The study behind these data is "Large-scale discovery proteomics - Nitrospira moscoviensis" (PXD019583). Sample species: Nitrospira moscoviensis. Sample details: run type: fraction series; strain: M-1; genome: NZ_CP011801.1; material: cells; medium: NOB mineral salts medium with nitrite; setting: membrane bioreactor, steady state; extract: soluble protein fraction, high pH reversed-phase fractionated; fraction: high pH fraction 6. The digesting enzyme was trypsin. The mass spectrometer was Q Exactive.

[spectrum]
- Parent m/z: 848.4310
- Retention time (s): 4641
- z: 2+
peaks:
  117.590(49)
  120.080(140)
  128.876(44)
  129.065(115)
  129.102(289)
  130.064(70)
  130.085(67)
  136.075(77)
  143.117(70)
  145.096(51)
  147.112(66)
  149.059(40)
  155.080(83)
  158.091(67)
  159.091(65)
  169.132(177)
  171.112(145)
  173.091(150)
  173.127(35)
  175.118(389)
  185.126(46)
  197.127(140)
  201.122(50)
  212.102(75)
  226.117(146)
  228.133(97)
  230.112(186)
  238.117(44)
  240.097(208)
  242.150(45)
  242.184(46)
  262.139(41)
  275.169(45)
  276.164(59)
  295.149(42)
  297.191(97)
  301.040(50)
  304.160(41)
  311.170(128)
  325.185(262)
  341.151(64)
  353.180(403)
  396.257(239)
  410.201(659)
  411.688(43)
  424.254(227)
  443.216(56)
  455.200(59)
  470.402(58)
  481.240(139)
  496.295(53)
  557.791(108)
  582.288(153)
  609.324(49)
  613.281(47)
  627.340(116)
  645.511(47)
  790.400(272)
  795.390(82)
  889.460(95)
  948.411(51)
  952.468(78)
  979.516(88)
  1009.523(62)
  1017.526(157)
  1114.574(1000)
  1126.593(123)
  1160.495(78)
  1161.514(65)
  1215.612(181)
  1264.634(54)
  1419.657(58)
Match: (pyro)-QQLGATPGAVYMALHR (prob. 0.99)
Monoisotopic mass: 1694.8563 Da
Error: -5.2 ppm
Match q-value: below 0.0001
From protein: Uncharacterized protein (NITMOv2_3123, A0A0K2GFZ0)
Position in protein: 31-46
Measured neutral mass: 1694.847 Da
Residues whose order the peaks leave open: Q1-Q2, G8-A9, A13-H15
Fragment ions: int(GA) (129.065), imm. Y (136.075), int(LG-CO) (143.117), int(AT-CO) (145.096), int(PG) (155.080), y1-NH3 (158.091), int(LG) (171.112), int(AT) (173.091), y1 (175.118), int(AL) (185.126), a2 (212.102), int(PGA) (226.117), int(GAV) (228.133), int(GAT) (230.112), b2 (240.097), int(QL) (242.150), y2-NH3 (295.149), a3 (325.185), b3 (353.180), b4 (410.201), b5 (481.240), y4 (496.295), y10²⁺ (557.791), b6 (582.288), y5 (627.340), y6 (790.400), y7 (889.460), y9 (1017.526), y10 (1114.574), y11 (1215.612)